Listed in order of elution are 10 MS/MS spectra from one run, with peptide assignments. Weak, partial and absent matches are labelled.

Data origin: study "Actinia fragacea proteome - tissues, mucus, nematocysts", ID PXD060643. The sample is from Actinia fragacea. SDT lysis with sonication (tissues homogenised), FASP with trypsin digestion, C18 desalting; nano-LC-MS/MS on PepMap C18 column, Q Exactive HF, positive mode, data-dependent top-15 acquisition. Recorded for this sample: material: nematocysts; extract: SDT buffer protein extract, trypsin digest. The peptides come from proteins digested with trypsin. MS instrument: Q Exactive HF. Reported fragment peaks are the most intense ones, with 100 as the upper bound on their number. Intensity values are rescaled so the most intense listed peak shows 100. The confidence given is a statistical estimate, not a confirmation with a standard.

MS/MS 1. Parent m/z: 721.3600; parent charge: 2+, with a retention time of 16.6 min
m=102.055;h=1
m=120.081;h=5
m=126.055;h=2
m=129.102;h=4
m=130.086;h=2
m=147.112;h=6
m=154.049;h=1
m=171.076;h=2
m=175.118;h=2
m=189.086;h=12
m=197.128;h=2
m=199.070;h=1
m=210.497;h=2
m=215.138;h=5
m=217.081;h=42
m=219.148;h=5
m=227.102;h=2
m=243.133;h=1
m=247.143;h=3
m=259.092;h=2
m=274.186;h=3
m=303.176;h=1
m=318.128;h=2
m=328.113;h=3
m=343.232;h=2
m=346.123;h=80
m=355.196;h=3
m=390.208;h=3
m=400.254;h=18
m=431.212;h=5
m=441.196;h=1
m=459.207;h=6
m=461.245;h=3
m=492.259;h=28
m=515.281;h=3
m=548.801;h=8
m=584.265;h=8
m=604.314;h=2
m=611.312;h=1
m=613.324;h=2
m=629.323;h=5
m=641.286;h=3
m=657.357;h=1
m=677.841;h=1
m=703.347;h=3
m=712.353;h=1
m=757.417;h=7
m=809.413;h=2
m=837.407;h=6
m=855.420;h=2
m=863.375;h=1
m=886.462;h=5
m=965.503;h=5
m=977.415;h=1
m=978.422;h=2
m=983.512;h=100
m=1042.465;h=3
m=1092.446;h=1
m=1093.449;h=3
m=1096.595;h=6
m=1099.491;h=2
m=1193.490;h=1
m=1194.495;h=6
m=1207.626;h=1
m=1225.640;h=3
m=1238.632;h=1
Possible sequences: unidentified
Neutral mass: 1440.705 Da

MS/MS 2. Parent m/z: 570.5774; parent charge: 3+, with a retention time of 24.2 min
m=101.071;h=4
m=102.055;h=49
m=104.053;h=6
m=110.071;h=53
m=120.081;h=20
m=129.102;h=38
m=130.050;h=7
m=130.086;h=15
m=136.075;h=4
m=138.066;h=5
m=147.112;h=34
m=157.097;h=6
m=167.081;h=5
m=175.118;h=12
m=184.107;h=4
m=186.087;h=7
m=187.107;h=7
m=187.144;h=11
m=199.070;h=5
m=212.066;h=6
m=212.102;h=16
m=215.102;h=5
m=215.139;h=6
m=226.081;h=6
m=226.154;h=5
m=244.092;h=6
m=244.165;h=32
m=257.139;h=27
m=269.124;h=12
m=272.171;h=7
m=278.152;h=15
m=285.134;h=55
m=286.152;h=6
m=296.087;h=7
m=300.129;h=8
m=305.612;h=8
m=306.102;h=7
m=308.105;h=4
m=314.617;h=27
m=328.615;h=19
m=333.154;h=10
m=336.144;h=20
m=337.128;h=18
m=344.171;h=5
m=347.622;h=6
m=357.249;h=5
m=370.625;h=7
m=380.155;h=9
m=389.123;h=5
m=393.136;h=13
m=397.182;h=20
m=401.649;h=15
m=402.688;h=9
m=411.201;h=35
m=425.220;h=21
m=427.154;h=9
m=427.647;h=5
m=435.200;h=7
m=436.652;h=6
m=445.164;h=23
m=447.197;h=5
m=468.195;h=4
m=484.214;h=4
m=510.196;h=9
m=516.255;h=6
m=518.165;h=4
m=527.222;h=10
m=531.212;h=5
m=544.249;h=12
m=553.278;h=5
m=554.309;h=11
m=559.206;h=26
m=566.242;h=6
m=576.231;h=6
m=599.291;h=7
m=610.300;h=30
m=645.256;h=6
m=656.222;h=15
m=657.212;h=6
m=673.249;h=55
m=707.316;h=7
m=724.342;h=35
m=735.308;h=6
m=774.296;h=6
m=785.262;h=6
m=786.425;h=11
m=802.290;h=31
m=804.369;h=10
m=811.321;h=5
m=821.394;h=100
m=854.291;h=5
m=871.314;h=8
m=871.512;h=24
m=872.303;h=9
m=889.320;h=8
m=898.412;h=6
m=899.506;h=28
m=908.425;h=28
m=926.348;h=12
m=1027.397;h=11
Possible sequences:
- HFC(cam)NNESPNGQFMK, probability 75%
- something else, probability 25%
Neutral mass: 1708.710 Da
Fragment ions: 101.071: Imm-Q, 102.055: Imm-E, 104.053: Imm-M, 110.071: Imm-H, 120.081: Imm-F, 129.102: y1-H2O, 130.086: y1-NH3, 147.112: y1, 184.107: internal PN-CO, 186.087: internal GQ, 212.102: internal PN, 226.081: internal NE-H2O, 244.092: internal NE, 257.139: a2, 269.124: internal PNG, 278.152: y2, 285.134: b2, 300.129: internal NGQ, 308.105: internal FC(cam), 328.615: b5-NH3^2, 333.154: internal GQF, 337.128: b5^2, 389.123: internal C(cam)NN, 393.136: b6-NH3^2, 397.182: internal PNGQ, 401.649: b6^2, 402.688: y7-NH3^2, 411.201: y7^2, 425.220: y3, 427.154: b3-H2O, 436.652: b7-NH3^2, 445.164: b3, 447.197: internal NGQF, 518.165: internal C(cam)NNE, 531.212: a4, 544.249: internal PNGQF, 553.278: y4, 559.206: b4, 610.300: y5, 645.256: a5, 656.222: b5-NH3, 673.249: b5, 707.316: y6-NH3, 724.342: y6, 774.296: a6, 785.262: b6-NH3, 802.290: b6, 804.369: y7-NH3, 821.394: y7, 871.314: b7-H2O, 872.303: b7-NH3, 889.320: b7, 908.425: y8

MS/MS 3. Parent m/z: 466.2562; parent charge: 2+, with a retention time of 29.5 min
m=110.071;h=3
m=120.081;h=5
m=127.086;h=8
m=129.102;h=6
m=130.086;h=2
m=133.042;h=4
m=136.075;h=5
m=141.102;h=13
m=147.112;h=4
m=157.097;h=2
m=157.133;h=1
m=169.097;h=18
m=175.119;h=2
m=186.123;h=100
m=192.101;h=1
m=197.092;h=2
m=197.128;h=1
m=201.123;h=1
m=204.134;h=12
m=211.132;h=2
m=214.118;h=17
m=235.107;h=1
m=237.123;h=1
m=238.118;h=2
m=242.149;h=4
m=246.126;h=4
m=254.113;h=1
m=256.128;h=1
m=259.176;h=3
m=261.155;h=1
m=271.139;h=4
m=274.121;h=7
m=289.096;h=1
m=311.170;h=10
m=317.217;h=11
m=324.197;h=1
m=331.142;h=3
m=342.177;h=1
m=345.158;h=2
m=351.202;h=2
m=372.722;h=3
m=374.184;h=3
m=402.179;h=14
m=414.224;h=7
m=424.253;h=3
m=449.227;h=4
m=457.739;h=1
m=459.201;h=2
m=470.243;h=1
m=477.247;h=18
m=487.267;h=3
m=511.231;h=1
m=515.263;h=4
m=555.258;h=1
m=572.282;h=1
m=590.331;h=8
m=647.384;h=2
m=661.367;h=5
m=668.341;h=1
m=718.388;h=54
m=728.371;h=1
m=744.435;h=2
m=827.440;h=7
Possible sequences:
- NVGAVC(pam)IGK, probability 75%
- something else, probability 25%
Neutral mass: 930.498 Da
Fragment ions: 129.102: y1-H2O, 130.086: y1-NH3, 147.112: y1, 157.097: internal VG, 186.123: a2, 197.092: b2-NH3, 204.134: y2, 214.118: b2, 246.126: internal VC(pam)-CO, 254.113: b3-NH3, 271.139: b3, 274.121: internal VC(pam), 317.217: y3, 342.177: b4, 345.158: internal AVC(pam), 402.179: internal GAVC(pam), 457.739: p-NH3^2, 590.331: y5, 661.367: y6, 718.388: y7, 728.371: b7

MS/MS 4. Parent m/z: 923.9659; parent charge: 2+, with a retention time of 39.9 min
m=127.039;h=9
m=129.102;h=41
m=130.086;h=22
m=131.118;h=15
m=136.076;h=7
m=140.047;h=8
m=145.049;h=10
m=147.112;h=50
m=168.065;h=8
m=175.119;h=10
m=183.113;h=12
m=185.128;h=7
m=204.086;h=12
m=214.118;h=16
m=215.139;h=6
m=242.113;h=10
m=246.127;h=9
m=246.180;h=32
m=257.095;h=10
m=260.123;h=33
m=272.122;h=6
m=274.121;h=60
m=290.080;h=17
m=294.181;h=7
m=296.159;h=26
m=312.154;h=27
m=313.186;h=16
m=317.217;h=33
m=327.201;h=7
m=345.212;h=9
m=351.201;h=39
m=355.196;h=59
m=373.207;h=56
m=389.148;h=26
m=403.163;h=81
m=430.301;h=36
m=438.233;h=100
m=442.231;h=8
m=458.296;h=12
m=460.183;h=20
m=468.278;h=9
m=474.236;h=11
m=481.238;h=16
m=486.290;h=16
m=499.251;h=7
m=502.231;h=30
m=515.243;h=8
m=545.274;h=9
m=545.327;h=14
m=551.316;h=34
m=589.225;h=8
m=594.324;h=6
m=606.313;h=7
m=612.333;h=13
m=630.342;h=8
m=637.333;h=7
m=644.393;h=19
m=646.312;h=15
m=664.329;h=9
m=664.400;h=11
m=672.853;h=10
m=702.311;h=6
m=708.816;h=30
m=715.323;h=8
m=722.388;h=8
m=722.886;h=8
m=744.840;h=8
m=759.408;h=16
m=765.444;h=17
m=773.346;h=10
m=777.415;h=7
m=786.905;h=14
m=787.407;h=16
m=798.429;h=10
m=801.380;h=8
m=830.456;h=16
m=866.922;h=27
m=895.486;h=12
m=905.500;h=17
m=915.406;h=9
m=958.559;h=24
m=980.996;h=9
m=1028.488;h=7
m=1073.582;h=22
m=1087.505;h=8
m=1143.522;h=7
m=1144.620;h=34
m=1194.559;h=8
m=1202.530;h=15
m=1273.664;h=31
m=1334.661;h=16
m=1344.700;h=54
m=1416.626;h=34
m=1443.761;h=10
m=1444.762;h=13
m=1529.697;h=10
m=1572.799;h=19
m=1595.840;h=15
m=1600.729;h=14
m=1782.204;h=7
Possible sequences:
- IC(cam)EVAEADKADVDIAVK isolated at M+1, probability 99%
Share of listed intensity explained: 51%; Backbone bonds with an ion: 16 of 16; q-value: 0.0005; Protein match: Retinal dehydrogenase 1-like (LOC116289168, A0A6P8HH62); Neutral mass: 1845.917 Da (M+1 peak); Order not shown by the fragments: none
Fragment ions: 129.102: y1-H2O, 130.086: y1-NH3, 147.112: y1, 185.128: internal IA, 246.127: a2, 246.180: y2, 272.122: internal AEA, 274.121: b2, 290.080: internal C(cam)E, 317.217: y3, 389.148: internal C(cam)EV, 403.163: b3, 430.301: y4, 460.183: internal C(cam)EVA, 474.236: a4, 502.231: b4, 545.327: y5, 637.333: y12^2, 644.393: y6, 672.853: y13^2, 702.311: b6, 708.816: b13^2, 722.388: y14^2, 722.886: y14^2 13C, 773.346: b7, 786.905: y15^2, 787.407: y15^2 13C, 830.456: y8, 866.922: y16^2, 958.559: y9, 1073.582: y10, 1087.505: b10, 1144.620: y11, 1202.530: b11, 1273.664: y12, 1344.700: y13, 1416.626: b13, 1443.761: y14, 1444.762: y14 13C, 1529.697: b14, 1572.799: y15

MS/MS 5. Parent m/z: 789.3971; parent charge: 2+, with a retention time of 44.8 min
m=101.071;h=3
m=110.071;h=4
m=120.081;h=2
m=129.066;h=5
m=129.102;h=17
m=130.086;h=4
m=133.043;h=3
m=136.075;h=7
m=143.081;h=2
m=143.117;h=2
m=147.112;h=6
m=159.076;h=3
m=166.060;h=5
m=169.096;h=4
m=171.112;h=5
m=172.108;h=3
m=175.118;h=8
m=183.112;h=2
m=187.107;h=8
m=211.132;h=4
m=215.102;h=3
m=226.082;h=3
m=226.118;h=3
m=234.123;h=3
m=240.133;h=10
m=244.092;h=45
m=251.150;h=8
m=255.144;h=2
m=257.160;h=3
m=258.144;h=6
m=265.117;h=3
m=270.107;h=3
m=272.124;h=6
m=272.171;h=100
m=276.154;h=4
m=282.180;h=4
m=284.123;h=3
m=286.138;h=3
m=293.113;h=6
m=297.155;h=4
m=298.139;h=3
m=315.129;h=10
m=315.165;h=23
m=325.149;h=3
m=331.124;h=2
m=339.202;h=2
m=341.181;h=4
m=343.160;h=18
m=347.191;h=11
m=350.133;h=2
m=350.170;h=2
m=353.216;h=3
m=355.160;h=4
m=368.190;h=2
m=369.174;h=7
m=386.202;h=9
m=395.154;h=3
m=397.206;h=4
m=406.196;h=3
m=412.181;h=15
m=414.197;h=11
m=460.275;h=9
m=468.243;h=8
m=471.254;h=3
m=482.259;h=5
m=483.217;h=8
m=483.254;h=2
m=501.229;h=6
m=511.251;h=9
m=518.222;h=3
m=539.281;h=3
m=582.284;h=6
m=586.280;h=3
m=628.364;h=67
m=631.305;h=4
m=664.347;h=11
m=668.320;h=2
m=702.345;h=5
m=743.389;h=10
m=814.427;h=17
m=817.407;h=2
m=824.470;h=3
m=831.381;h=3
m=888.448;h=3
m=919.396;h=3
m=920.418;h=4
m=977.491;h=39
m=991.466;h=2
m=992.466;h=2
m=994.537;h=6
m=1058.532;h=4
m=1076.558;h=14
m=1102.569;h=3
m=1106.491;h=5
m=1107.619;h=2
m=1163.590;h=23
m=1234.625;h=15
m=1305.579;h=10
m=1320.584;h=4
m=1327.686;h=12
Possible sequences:
- AGDVASVYADPALAEK isolated at M+1, probability 99%
Share of listed intensity explained: 56%; Backbone bonds with an ion: 13 of 15; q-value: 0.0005; Protein match: UDP-glucose 4-epimerase (LOC116288782, A0A6P8H534); Neutral mass: 1576.780 Da (M+1 peak); Order not shown by the fragments: A1-G2, P11-A12
Fragment ions: 101.071: a2, 129.066: b2, 129.102: y1-H2O, 130.086: y1-NH3, 136.075: Imm-Y, 143.117: internal VA-CO, 147.112: y1, 159.076: internal AS, 169.096: internal PA, 171.112: internal VA, 187.107: internal SV, 215.102: internal DV, 226.082: b3-H2O, 244.092: b3, 258.144: y2-H2O, 272.124: internal GDV, 276.154: y2, 282.180: internal PAL, 284.123: internal ADP, 286.138: internal DVA, 315.165: a4, 325.149: b4-H2O, 343.160: b4, 347.191: y3, 350.133: internal YAD, 350.170: internal SVY, 353.216: internal PALA, 355.160: internal ADPA, 386.202: a5, 397.206: internal DPAL, 414.197: b5, 460.275: y4, 482.259: internal PALAE, 483.217: b6-H2O, 501.229: b6, 582.284: b7-H2O, 628.364: y6, 743.389: y7, 814.427: y8, 977.491: y9, 1076.558: y10, 1163.590: y11, 1234.625: y12

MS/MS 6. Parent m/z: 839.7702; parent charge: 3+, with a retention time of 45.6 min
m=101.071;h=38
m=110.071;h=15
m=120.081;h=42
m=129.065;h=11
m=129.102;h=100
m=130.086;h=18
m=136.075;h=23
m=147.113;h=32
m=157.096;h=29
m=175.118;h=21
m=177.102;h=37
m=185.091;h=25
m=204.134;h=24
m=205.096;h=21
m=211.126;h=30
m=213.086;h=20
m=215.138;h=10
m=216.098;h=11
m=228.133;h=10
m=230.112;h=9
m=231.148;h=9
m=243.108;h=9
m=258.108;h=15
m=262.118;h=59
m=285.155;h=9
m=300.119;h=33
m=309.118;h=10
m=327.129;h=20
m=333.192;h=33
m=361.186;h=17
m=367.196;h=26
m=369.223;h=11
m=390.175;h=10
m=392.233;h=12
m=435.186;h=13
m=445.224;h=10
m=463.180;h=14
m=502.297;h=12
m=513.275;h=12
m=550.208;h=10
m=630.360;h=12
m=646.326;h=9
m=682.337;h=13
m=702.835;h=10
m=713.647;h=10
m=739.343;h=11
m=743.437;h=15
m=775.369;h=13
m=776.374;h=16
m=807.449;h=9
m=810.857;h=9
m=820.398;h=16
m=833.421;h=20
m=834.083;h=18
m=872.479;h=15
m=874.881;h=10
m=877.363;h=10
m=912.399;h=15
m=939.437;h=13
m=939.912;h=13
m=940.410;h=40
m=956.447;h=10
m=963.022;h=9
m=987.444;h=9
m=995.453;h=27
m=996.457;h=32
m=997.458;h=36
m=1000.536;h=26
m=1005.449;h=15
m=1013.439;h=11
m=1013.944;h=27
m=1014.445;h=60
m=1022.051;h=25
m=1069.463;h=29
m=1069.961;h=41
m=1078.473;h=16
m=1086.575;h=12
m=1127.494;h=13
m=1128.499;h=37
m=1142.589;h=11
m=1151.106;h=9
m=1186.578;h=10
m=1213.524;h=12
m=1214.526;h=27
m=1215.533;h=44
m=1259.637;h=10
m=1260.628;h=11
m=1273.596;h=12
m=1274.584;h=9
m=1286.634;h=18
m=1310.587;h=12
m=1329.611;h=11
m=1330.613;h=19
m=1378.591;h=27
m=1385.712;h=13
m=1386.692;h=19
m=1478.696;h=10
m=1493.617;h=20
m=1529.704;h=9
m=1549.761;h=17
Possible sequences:
- ESQETQSLKDKEIQELQNQLK isolated at M+1, probability 90%
Share of listed intensity explained: 21%; Backbone bonds with an ion: 9 of 20; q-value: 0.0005; Protein match: Ribosome-binding protein 1-like (LOC116301044, A0A6P8IH09); Neutral mass: 2516.289 Da (M+1 peak); Order not shown by the fragments: E1-Q3, T5-L8, K9-I13, N18-L20
Fragment ions: 101.071: Imm-Q, 129.102: y1-H2O, 130.086: y1-NH3, 147.113: y1, 327.129: b3-H2O, 502.297: y4, 630.360: y5, 743.437: y6, 807.449: y13^2, 833.421: p-H2O^3, 872.479: y7, 963.022: y16-NH3^2, 1000.536: y8, 1022.051: y17^2, 1086.575: y18^2, 1128.499: b10-H2O

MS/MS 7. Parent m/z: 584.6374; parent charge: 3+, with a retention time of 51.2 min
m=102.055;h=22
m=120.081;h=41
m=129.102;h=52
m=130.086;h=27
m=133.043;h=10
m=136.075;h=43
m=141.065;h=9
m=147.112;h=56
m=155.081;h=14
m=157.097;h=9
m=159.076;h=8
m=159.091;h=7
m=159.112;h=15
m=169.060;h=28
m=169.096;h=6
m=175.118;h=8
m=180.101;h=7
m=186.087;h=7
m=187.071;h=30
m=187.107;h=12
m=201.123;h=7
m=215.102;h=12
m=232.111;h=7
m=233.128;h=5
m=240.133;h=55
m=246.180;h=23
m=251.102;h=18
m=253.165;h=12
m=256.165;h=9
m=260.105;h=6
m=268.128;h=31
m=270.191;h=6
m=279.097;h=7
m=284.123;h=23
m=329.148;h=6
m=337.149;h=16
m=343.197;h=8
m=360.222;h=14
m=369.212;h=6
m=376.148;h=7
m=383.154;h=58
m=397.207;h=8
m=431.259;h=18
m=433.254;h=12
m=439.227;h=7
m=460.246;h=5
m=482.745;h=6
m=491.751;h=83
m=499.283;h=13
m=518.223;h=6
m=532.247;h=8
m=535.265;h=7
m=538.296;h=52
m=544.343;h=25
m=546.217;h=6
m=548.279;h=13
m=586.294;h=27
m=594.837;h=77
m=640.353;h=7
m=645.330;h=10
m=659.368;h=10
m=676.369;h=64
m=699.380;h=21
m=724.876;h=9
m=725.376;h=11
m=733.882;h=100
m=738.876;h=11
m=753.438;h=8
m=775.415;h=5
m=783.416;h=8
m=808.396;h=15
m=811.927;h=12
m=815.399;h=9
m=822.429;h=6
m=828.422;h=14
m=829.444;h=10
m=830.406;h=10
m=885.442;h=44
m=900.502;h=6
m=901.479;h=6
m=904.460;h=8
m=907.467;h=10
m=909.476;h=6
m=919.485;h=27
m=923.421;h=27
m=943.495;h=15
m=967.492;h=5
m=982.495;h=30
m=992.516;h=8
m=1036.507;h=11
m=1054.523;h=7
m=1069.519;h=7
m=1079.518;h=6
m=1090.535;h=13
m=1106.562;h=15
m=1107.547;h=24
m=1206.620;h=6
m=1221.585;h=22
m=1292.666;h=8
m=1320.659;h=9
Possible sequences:
- EGVDYIRPYN(deam)IANVK, probability 99%
Share of listed intensity explained: 53%; Backbone bonds with an ion: 14 of 14; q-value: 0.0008; Protein match: Proteasome subunit beta (LOC116296187, A0A6P8I530); Neutral mass: 1750.890 Da; Order not shown by the fragments: none
Fragment ions: 102.055: a1, 129.102: y1-H2O, 130.086: y1-NH3, 136.075: Imm-Y, 147.112: y1, 157.097: internal GV, 159.076: a2, 169.060: b2-H2O, 186.087: internal AN, 187.071: b2, 187.107: internal VD-CO, 215.102: internal VD, 246.180: y2, 251.102: internal DY-CO, 268.128: b3-H2O, 270.191: internal IR, 279.097: internal DY, 343.197: y3-NH3, 360.222: y3, 376.148: internal PYN(deam), 383.154: b4-H2O, 431.259: y4, 433.254: internal YIR, 460.246: y8^2, 532.247: internal RPYN(deam), 538.296: y9^2, 544.343: y5, 546.217: b5-H2O, 548.279: internal DYIR, 594.837: y10^2, 659.368: y6, 676.369: y11^2, 724.876: y12-H2O^2, 725.376: y12-H2O^2 13C, 733.882: y12^2, 783.416: y13^2, 811.927: y14^2, 815.399: b7-H2O, 822.429: y7, 919.485: y8

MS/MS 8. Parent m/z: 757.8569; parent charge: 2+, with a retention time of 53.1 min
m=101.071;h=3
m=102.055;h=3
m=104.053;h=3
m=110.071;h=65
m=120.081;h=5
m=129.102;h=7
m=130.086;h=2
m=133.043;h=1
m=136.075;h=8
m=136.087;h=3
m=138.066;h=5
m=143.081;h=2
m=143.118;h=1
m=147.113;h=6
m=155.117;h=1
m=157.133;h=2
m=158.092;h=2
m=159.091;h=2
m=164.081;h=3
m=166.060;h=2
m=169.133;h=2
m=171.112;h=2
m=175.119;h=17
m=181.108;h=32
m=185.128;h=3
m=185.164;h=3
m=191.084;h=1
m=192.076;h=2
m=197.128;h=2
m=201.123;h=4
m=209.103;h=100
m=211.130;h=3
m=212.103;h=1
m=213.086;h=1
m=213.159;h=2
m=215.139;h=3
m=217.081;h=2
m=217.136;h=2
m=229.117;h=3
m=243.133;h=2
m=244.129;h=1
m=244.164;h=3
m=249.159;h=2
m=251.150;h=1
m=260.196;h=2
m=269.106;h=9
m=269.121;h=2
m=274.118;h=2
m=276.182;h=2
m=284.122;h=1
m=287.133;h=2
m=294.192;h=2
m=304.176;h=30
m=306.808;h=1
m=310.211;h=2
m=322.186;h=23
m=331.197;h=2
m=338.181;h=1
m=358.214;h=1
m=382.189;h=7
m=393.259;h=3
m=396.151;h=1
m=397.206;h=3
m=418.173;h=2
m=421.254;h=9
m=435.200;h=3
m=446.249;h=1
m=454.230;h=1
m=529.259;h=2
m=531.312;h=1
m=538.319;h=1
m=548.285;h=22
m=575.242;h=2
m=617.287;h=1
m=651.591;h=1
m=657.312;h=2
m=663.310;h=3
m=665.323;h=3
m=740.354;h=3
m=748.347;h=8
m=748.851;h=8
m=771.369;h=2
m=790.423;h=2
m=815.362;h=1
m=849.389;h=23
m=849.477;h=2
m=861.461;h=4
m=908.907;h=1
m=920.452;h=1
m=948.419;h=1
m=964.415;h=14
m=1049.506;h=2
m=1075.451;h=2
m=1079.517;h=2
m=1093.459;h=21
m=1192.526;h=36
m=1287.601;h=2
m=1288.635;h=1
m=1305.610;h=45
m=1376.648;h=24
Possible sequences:
- HAIVEDWDLMER isolated at M+1, probability 99%
Share of listed intensity explained: 78%; Backbone bonds with an ion: 10 of 11; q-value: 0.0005; Protein match: Actin-related protein 3 (LOC116306201, A0A6P8J1Y2); Neutral mass: 1513.699 Da (M+1 peak); Order not shown by the fragments: M10-E11
Fragment ions: 102.055: Imm-E, 104.053: Imm-M, 110.071: Imm-H, 157.133: internal AI-CO, 158.092: y1-NH3, 159.091: Imm-W, 175.119: y1, 181.108: a2, 185.128: internal AI, 185.164: internal IV-CO, 201.123: internal VE-CO, 209.103: b2, 213.159: internal IV, 229.117: internal VE, 287.133: y2-NH3, 294.192: a3, 304.176: b3-H2O, 322.186: b3, 393.259: a4, 418.173: y3-NH3, 421.254: b4, 435.200: y3, 548.285: y4, 663.310: y5, 665.323: b6, 748.347: p-H2O^2, 748.851: p-H2O^2 13C, 849.389: y6, 948.419: b8-H2O, 964.415: y7, 1075.451: y8-H2O, 1079.517: b9, 1093.459: y8, 1192.526: y9, 1287.601: y10-H2O, 1305.610: y10, 1376.648: y11

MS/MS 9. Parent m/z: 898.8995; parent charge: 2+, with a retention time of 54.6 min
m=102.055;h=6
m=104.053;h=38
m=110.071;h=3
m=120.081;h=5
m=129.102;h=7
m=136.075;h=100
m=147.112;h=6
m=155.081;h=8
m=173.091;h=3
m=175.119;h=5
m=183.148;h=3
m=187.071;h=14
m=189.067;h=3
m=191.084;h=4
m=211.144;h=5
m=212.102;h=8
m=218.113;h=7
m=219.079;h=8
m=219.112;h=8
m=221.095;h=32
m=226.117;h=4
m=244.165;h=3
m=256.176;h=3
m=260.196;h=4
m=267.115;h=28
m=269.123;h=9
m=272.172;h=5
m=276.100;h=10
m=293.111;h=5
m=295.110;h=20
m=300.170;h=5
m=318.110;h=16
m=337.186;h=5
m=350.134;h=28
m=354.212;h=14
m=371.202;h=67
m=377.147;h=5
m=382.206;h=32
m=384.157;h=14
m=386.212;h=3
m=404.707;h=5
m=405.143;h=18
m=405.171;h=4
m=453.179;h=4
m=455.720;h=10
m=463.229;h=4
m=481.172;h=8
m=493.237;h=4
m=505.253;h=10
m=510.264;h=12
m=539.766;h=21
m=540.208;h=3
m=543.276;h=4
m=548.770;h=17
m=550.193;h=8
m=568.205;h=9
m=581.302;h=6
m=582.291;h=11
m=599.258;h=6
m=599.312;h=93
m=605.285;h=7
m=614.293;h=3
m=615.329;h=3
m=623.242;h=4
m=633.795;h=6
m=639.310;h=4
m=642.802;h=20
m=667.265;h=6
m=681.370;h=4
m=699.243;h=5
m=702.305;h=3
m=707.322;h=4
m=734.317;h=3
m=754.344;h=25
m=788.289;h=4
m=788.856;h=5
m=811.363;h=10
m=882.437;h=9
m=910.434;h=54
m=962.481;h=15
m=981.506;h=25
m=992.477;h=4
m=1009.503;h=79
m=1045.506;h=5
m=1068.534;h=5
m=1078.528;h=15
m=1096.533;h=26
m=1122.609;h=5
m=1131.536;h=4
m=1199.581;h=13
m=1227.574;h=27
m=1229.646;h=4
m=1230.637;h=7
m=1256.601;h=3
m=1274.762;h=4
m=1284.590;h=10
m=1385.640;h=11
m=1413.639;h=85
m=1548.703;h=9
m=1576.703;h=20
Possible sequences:
- RVDPNGDGVVSMGEYMA, probability 99%
Share of listed intensity explained: 72%; Backbone bonds with an ion: 12 of 16; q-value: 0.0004; Protein match: Spectrin alpha chain, non-erythrocytic 1-like (LOC116308157, A0A6P8J9G7); Neutral mass: 1795.784 Da; Order not shown by the fragments: R1-V2, P4-N5, G6-D7, M16-A17
Fragment ions: 102.055: Imm-E, 104.053: Imm-M, 136.075: Imm-Y, 187.071: internal GE, 189.067: internal MG, 191.084: internal SM-CO, 212.102: internal PN, 219.079: internal SM, 221.095: y2, 256.176: b2, 267.115: internal YM-CO, 269.123: internal PNG, 276.100: internal SMG, 293.111: internal EY, 295.110: internal YM, 318.110: internal MGE, 350.134: internal GEY, 371.202: b3, 384.157: y3, 405.143: internal SMGE, 455.720: b9^2, 481.172: internal MGEY, 505.253: b10^2, 539.766: b11-H2O^2, 548.770: b11^2, 582.291: b5, 605.285: b12-H2O^2, 614.293: b12^2, 633.795: b13-H2O^2, 642.802: b13^2, 707.322: b14^2, 754.344: b7, 788.289: y7, 788.856: b15^2, 811.363: b8, 882.437: a9, 910.434: b9, 981.506: a10, 992.477: b10-NH3, 1009.503: b10, 1068.534: a11, 1078.528: b11-H2O, 1096.533: b11, 1199.581: a12, 1227.574: b12, 1256.601: a13, 1284.590: b13, 1385.640: a14, 1413.639: b14, 1548.703: a15, 1576.703: b15

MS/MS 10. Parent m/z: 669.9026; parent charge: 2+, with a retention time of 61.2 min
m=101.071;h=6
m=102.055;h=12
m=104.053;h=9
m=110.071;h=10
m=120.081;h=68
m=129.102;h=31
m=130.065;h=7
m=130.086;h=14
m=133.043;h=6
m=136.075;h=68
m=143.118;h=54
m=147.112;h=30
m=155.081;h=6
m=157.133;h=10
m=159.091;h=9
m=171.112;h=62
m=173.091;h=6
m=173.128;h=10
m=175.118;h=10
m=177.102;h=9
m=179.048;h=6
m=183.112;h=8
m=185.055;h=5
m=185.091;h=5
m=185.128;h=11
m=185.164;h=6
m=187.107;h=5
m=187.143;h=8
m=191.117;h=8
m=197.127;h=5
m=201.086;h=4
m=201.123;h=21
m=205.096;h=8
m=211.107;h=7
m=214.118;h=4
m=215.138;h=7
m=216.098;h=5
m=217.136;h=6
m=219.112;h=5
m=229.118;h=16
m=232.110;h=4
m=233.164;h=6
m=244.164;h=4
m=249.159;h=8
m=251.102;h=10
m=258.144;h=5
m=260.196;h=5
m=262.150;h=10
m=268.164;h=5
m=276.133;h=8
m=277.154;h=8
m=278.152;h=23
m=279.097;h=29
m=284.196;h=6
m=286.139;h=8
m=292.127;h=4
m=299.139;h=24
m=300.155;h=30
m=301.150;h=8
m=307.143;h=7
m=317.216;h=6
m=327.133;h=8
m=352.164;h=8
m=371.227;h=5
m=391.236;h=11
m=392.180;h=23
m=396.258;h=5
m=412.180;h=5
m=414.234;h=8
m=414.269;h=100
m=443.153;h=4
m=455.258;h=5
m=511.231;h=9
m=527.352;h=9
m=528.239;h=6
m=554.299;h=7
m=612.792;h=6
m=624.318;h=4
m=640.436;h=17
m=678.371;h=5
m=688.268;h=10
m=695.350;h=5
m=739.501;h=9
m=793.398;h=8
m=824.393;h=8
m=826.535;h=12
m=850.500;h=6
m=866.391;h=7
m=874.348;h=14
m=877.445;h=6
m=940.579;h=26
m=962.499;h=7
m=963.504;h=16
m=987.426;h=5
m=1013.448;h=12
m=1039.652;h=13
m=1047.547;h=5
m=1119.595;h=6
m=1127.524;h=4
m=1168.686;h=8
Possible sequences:
- AVEVNSVLIPGLK, probability 99%
Share of listed intensity explained: 37%; Backbone bonds with an ion: 11 of 12; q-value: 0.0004; Protein match: fumarate hydratase (LOC116294387, A0A6P8HN98); Neutral mass: 1337.791 Da; Order not shown by the fragments: A1-V2
Fragment ions: 102.055: Imm-E, 129.102: y1-H2O, 130.086: y1-NH3, 143.118: a2, 147.112: y1, 171.112: b2, 260.196: y2, 268.164: internal IPG, 300.155: b3, 301.150: internal VNS, 317.216: y3, 396.258: y4-H2O, 414.234: internal NSVL, 414.269: y4, 527.352: y5, 640.436: y6, 739.501: y7, 826.535: y8, 940.579: y9, 1039.652: y10, 1168.686: y11